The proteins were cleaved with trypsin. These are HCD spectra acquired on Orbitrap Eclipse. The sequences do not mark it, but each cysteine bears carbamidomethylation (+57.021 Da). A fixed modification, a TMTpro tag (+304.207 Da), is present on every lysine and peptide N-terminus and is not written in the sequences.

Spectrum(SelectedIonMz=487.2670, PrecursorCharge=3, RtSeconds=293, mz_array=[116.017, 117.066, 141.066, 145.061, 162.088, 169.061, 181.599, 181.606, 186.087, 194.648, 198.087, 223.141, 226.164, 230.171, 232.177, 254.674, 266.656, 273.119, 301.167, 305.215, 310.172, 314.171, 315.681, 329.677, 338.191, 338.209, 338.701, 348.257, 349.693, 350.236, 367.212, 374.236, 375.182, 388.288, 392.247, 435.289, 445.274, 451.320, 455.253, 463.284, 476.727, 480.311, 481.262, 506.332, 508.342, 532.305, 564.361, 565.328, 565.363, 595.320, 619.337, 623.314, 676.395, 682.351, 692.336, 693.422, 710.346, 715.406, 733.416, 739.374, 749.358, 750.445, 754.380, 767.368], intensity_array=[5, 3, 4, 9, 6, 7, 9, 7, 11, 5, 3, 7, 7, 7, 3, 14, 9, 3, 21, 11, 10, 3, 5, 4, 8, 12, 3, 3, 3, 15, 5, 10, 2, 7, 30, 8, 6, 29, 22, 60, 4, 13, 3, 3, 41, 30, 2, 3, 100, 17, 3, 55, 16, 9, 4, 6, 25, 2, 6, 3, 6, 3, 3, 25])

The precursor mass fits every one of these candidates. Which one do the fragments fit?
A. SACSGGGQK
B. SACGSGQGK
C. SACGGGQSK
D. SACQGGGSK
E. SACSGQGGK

Choice E, SACSGQGGK. Matched b and y ions: 9 for A, 9 for B, 5 for C, 5 for D and 12 for E.

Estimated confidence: very strong
Annotation: 451.320 = y1, 226.164 = y1 2+, 508.342 = y2, 254.674 = y2 2+, 565.363 = y3, 693.422 = y4, 750.445 = y5, 392.247 = b1, 463.284 = b2, 623.314 = b3, 710.346 = b4, 767.368 = b5, 676.395 = y4-NH3, 338.701 = y4-NH3 2+, 733.416 = y5-NH3, 367.212 = y5-NH3 2+, 445.274 = b2-H2O, 692.336 = b4-H2O, 749.358 = b5-H2O, 435.289 = a2, 595.320 = a3, 682.351 = a4, 739.374 = a5, 481.262 = prec-H2O 3+, 117.066 = internal-SG-CO, 145.061 = internal-SG, 186.087 = internal-GQ, 273.119 = internal-SGQ, 305.215 = tag ion